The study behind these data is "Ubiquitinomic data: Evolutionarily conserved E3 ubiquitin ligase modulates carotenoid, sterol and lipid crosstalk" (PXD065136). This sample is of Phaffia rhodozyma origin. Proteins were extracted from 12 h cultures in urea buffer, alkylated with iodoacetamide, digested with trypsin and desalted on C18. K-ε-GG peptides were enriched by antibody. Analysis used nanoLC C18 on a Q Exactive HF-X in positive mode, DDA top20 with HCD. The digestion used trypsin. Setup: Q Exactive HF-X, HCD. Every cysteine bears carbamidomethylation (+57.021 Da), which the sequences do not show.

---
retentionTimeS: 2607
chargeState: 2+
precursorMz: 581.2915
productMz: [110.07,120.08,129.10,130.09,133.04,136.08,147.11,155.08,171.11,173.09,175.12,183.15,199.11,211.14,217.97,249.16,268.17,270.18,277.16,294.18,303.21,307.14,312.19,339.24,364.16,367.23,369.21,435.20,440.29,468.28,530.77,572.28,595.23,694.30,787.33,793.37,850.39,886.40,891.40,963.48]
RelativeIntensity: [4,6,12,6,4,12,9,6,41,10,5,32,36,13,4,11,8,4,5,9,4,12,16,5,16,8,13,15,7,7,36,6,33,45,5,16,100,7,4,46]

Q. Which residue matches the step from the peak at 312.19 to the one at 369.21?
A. The residue mass of glycine (G) is 57.02, which matches the gap of 57.02.

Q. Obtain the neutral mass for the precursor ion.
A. 1160.568 Da, where the mass equals 2 times (m/z − 1.00728).

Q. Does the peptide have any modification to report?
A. The answer is no.

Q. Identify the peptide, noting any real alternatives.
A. TPLGVVCAGCK
Confidence in the match: 0.99

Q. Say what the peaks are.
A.
y1+: 147.11
y2+: 307.14
y3+: 364.16
y4+: 435.20
y5+: 595.23
y6+: 694.30
y7+: 793.37
y8+: 850.39
y9+: 963.48
y10++: 530.77
b2+: 199.11
b3+: 312.19
b4+: 369.21
b5+: 468.28
y1-H2O+: 129.10
y1-NH3+: 130.09
b3-H2O+: 294.18
a2+: 171.11
a5+: 440.29
precursor-H2O++: 572.28
PL-CO internal: 183.15
PL internal: 211.14
PLG internal: 268.17
LGV internal: 270.18
PLGV internal: 367.23
imm C(cam): 133.04

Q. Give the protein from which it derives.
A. Predicted carbohydrate kinase, contains PfkB domain (A0A0F7SMQ0), residues 176 to 186.

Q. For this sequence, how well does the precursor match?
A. The calculated value is m/z 581.2914, and the resulting error is +0.2 ppm.